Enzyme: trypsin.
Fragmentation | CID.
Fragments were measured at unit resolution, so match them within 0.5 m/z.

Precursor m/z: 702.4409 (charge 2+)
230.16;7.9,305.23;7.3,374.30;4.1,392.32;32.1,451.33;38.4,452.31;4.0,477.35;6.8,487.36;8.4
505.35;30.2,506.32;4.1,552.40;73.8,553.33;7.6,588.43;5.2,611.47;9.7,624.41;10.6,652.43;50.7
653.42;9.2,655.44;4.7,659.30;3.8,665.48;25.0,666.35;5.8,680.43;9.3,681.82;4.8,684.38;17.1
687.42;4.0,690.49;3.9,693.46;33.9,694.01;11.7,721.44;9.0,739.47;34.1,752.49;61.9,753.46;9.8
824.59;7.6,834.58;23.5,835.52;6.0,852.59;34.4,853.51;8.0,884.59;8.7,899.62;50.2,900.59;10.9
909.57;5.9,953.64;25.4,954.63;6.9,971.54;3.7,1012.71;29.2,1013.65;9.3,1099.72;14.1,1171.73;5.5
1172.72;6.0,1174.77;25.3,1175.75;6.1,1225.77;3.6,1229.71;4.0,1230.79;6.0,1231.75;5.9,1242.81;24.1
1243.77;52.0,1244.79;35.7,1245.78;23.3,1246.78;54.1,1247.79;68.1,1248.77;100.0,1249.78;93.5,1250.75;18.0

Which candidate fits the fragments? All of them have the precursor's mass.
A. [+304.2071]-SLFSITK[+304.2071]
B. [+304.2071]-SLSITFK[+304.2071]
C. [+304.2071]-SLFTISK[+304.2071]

A - [+304.2071]-SLFSITK[+304.2071].

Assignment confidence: firm
Fragment assignments: 451.33 y(1); 552.40 y(2); 665.48 y(3); 752.49 y(4); 899.62 y(5); 1012.71 y(6); 392.32 b(1); 505.35 b(2); 652.43 b(3); 739.47 b(4); 852.59 b(5); 953.64 b(6); 487.36 b(2)-H2O; 721.44 b(4)-H2O; 834.58 b(5)-H2O; 477.35 a(2); 624.41 a(3); 824.59 a(5); 693.46 p-H2O^2; 452.31 y(1) isotope; 506.32 b(2) isotope; 553.33 y(2) isotope; 653.42 b(3) isotope; 666.35 y(3) isotope; 753.46 y(4) isotope; 853.51 b(5) isotope; 900.59 y(5) isotope; 954.63 b(6) isotope; 1013.65 y(6) isotope